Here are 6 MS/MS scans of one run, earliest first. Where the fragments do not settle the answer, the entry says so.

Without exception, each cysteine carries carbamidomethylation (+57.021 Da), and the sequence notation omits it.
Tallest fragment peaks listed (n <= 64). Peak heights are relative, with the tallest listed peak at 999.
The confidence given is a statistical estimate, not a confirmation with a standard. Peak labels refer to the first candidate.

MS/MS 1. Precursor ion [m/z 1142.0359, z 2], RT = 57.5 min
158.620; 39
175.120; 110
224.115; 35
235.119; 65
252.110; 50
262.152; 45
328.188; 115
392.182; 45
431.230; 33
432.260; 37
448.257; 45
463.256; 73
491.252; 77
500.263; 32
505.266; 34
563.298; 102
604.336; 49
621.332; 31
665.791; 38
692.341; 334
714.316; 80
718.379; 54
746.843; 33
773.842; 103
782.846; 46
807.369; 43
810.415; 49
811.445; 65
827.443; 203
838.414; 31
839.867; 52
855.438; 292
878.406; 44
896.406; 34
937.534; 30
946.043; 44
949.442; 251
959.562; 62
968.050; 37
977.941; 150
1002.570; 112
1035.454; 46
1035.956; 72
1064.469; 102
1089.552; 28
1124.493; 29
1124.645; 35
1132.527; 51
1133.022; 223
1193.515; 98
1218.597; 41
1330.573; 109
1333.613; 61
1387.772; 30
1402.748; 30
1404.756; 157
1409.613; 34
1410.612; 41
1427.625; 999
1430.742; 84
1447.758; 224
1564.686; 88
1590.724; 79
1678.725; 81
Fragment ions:
175.120	y1 +R
262.152	y2 +S
432.260	y4 +GI
563.298	y5 +M
692.341	y6 +E
807.369	y7 +D
878.406	y8 +A
949.442	y9 +A
1064.469	y10 +D
1193.515	y11 +E
1330.573	y12 +H
665.791	y12^2+
1427.625	y13 +P
714.316	y13^2+
1564.686	y14 +H
782.846	y14^2+
1678.725	y15 +N
839.867	y15^2+
896.406	y16^2+ +L
977.941	y17^2+ +Y
1035.454	y18^2+ +D
328.188	b3 +LVD
491.252	b4 +Y
604.336	b5 +L
718.379	b6 +N
855.438	b7 +H
1089.552	b9 +PH
1218.597	b10 +E
1333.613	b11 +D
1590.724	b14 +AAD
1409.613	y13-H2O
773.842	y14-H2O^2+
838.414	b7-NH3
463.256	a4
827.443	a7
1132.527	prec-H2O^2+
1133.022	prec-NH3^2+
224.115	NH-CO internal
235.119	HP internal
252.110	NH internal
392.182	DYL internal
1035.956	y18^2+ M+1
1410.612	y13-H2O M+1
Top candidate: LVDYLNHPHEDAADEMGISR via the M+1 peak (99%)
Formula: C97H148N28O34S
Matched intensity: 79%
Bonds covered: 17 of 19
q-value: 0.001
Organism: Methanococcus maripaludis

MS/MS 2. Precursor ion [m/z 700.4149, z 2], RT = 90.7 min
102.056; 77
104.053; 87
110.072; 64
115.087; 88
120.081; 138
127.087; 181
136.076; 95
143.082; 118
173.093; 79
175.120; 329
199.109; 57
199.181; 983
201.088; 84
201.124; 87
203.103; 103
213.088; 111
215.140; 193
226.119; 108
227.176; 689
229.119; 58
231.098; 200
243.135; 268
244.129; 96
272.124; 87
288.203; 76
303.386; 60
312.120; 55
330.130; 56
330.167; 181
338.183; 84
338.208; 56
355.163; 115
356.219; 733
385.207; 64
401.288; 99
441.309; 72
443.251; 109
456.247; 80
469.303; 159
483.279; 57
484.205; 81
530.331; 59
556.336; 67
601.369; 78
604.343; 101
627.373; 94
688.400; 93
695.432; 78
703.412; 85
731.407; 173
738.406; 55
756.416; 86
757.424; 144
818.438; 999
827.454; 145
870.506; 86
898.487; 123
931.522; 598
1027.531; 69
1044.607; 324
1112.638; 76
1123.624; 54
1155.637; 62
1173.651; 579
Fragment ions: no assignments
Top candidate: unidentified

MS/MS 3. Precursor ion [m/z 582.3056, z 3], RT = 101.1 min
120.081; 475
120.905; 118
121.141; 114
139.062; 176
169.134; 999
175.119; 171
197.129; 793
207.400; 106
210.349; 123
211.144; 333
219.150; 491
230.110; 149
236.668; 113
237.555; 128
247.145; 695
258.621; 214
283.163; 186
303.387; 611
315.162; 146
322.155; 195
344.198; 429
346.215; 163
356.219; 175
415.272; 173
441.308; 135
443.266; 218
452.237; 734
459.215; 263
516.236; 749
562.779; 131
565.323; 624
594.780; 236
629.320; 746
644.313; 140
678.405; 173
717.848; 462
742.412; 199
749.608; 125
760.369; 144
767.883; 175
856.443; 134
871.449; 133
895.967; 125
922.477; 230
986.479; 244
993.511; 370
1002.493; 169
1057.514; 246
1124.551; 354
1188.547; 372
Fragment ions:
175.119	y1 +R
322.155	y2 +M[Oxidation]
459.215	y3 +H
230.110	y3^2+
516.236	y4 +G
258.621	y4^2+
629.320	y5 +L
315.162	y5^2+
742.412	y6 +I
871.449	y7 +E
986.479	y8 +D
1057.514	y9 +A
1188.547	y10 +M
594.780	y10^2+
644.313	y11^2+ +V
717.848	y12^2+ +F
211.144	b2 +IP
1002.493	b9
452.237	y4-CH4SO
565.323	y5-CH4SO
283.163	y5-CH4SO^2+
678.405	y6-CH4SO
922.477	y8-CH4SO
993.511	y9-CH4SO
1124.551	y10-CH4SO
562.779	y10-CH4SO^2+
344.198	PVF internal
346.215	VFV internal
356.219	EIL internal
443.266	PVFV internal
120.081	immonium F
Top candidate: IPVFVMADEILGHM[Oxidation]R via the M+1 peak (99%)
Formula: C78H126N20O21S2
Matched intensity: 63%
Bonds covered: 13 of 14
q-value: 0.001

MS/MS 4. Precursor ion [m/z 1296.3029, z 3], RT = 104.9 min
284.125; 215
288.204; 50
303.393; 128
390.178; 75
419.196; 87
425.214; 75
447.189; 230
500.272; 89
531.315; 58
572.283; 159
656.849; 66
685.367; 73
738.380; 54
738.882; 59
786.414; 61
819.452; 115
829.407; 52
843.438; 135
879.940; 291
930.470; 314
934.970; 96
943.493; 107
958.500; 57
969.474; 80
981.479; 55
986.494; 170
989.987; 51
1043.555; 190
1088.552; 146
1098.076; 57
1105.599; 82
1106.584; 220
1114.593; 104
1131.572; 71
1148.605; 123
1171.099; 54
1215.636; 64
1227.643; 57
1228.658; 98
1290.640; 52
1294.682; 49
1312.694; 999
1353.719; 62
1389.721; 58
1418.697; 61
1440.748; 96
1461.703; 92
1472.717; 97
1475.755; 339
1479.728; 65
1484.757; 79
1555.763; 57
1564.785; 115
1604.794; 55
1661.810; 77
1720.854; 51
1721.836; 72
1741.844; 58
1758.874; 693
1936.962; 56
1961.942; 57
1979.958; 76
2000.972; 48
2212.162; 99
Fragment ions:
531.315	y5
2212.162	y21
1106.584	y21^2+
1171.099	y22^2+ +E
1227.643	y23^2+ +L
1440.748	y27^2+
1098.076	y21-NH3^2+
1475.755	y28-NH3^2+
1555.763	y29-NH3^2+
1604.794	y30-H2O^2+
284.125	b3-H2O
Top candidate: EATAGETVCSPSEILEPGFESLSHTSEPVITVAIEAK via the M+1 peak (60%); else something unlisted (40%)

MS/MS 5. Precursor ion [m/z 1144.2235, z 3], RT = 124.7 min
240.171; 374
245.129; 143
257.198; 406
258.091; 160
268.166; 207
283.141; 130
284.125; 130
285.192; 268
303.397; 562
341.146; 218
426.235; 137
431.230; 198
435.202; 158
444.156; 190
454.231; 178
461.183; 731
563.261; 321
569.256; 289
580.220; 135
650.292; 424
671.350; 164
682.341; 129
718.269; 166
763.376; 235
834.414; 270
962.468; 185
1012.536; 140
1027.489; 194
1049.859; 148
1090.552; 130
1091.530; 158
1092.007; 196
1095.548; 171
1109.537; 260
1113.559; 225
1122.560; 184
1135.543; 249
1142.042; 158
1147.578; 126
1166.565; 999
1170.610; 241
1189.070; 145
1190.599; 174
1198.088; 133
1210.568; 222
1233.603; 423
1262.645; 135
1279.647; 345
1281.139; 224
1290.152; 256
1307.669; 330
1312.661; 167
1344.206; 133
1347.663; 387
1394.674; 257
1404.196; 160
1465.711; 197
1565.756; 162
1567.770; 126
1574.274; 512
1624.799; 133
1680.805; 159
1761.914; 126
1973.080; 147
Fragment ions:
435.202	y3 +MER
563.261	y5 +GA
650.292	y6 +S
763.376	y7 +L
834.414	y8 +A
962.468	y9 +Q
1109.537	y10 +F
1166.565	y11 +G
1279.647	y12 +I
1394.674	y13 +D
1465.711	y14 +A
1680.805	y17 +GGT
1091.530	b9
1190.599	b10 +V
Top candidate: GKYGEEK[hydroxyisobutyryl]VNVIAFGGDGGTADIGFQALSGAMER (20%); else GK[hydroxyisobutyryl]YGEEKVNVIAFGGDGGTADIGFQALSGAMER (20%); else something unlisted (60%)
The site of the modification is ambiguous.

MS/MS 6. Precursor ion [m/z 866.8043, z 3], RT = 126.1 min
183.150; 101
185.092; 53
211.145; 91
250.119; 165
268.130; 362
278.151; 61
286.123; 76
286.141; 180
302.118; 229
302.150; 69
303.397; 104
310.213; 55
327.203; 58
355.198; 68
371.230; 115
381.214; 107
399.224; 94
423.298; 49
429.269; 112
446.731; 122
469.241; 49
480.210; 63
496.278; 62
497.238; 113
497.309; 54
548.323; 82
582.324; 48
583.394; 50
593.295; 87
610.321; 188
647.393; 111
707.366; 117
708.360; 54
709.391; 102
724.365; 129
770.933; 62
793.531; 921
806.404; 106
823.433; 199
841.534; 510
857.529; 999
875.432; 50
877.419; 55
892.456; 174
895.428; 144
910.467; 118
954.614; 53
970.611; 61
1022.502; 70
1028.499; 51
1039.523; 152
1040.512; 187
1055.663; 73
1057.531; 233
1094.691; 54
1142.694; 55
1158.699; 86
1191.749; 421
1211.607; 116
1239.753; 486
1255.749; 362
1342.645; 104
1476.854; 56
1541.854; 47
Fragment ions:
548.323	y4
647.393	y5 +V
857.529	y7 +PL
429.269	y7^2+
970.611	y8 +I
1158.699	y10 +ST
1255.749	y11 +P
770.933	y14^2+ +PGM
497.238	b5
610.321	b6 +L
724.365	b7 +N
823.433	b8 +V
910.467	b9 +S
1057.531	b10 +F
1211.607	b12 +PG
1342.645	b13 +M
583.394	y5-CH4SO
793.531	y7-CH4SO
1094.691	y10-CH4SO
1191.749	y11-CH4SO
1476.854	y14-CH4SO
480.210	b5-NH3
593.295	b6-NH3
806.404	b8-NH3
892.456	b9-H2O
1039.523	b10-H2O
1040.512	b10-NH3
469.241	a5
582.324	a6
183.150	IP-CO internal
185.092	PS internal
211.145	IP internal
286.123	PGM internal
286.141	DGL internal
302.150	FPG internal
310.213	PLV internal
327.203	LNV internal
399.224	DGLL internal
423.298	IPLV internal
496.278	PDGLL internal
Top candidate: NPDGLLNVSFPGMPSTIPLVILM[Oxidation]R via the M+1 peak (99%)
Formula: C117H193N29O33S2
Matched intensity: 66%
Bonds covered: 13 of 23
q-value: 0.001

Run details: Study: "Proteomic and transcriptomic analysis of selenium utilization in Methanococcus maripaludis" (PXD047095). The sample originates from Methanococcus maripaludis. Experimental condition: strain: JJ (DSM 2067); genome: CP026606; material: cells; medium: McSe medium. enzyme=trypsin. Fragmentation: HCD; instrument: Q Exactive.